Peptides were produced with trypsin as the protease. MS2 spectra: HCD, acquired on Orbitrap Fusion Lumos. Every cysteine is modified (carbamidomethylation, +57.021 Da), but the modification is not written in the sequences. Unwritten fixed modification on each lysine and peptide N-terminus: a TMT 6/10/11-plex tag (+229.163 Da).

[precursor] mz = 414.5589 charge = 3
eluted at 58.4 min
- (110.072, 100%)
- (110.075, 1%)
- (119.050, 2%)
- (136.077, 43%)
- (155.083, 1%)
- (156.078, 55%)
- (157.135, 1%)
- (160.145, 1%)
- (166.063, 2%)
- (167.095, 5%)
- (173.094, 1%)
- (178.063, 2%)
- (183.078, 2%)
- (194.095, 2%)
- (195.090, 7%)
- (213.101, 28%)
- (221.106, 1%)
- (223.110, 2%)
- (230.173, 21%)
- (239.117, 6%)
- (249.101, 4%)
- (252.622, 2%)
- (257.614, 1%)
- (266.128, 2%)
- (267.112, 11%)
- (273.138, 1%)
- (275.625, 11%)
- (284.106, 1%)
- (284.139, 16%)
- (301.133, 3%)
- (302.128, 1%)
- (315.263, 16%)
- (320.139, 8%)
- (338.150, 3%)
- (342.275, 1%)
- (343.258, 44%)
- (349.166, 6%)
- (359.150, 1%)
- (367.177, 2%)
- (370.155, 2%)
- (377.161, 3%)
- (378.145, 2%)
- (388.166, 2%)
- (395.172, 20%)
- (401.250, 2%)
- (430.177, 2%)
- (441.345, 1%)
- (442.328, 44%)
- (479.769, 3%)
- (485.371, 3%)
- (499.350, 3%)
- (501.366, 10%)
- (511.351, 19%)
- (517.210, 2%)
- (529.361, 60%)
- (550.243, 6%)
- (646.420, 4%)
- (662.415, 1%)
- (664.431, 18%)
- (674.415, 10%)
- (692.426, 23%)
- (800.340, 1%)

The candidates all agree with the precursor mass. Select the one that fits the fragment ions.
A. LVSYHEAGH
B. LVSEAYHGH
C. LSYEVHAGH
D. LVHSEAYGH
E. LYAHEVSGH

Answer: A
Ion matches (b and y): 11 for A, 6 for B, 5 for C, 5 for D and 3 for E.

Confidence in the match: very strong, 99%
Labelled peaks:
* 110.072 = imm H
* 136.077 = imm Y
* 156.078 = y1
* 195.090 = y2-H2O
* 213.101 = y2
* 230.173 = whole tag
* 239.117 = HE-CO internal
* 249.101 = HE-H2O internal
* 266.128 = y3-H2O
* 267.112 = HE internal
* 273.138 = YH-CO internal
* 275.625 = y5 2+
* 284.139 = y3
* 301.133 = YH internal
* 315.263 = a1
* 320.139 = HEA-H2O internal
* 338.150 = HEA internal
* 343.258 = b1
* 370.155 = SYH-H2O internal
* 388.166 = SYH internal
* 395.172 = y4-H2O
* 430.177 = YHE internal
* 442.328 = b2
* 479.769 = b6 2+
* 501.366 = a3
* 511.351 = b3-H2O
* 517.210 = SYHE internal
* 529.361 = b3
* 550.243 = y5
* 664.431 = a4
* 674.415 = b4-H2O
* 692.426 = b4
* 800.340 = y7